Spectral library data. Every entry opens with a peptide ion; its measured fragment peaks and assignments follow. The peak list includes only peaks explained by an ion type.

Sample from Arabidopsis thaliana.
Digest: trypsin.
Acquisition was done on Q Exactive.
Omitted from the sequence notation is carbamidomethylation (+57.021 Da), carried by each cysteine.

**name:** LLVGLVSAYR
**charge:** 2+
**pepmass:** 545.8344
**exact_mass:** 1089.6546
Mass  Abund  Ion
86.097  1.00  imm L/I
136.076  0.12  imm Y
158.092  0.01  y1-NH3+
175.119  0.08  y1+
199.181  0.25  a2+
227.176  0.11  b2+
270.183  0.03  int LVG
321.159  0.01  y2-NH3+
496.250  0.04  y4+
595.321  0.05  y5+
765.427  0.12  y7+
864.497  0.13  y8+
END
Match confidence: confident

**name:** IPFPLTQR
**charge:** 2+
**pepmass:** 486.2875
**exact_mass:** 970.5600
Mass  Abund  Ion
70.066  0.85  imm P
84.045  0.03  imm Q-NH3
86.097  0.75  imm L/I
120.081  0.39  imm F
175.119  0.14  y1+
183.149  0.21  a2+
197.129  0.02  int LT-H2O
211.143  0.15  b2+
215.138  0.06  int LT
217.133  0.56  int PF-CO
245.128  0.17  int PF
298.679  0.02  y5-H2O++
307.684  0.18  y5++
381.217  0.02  y6++
404.224  0.09  y3+
517.310  0.09  y4+
597.332  0.05  y5-NH3+
614.360  1.00  y5+
761.427  0.21  y6+
858.483  0.12  y7+
END
Match confidence: confident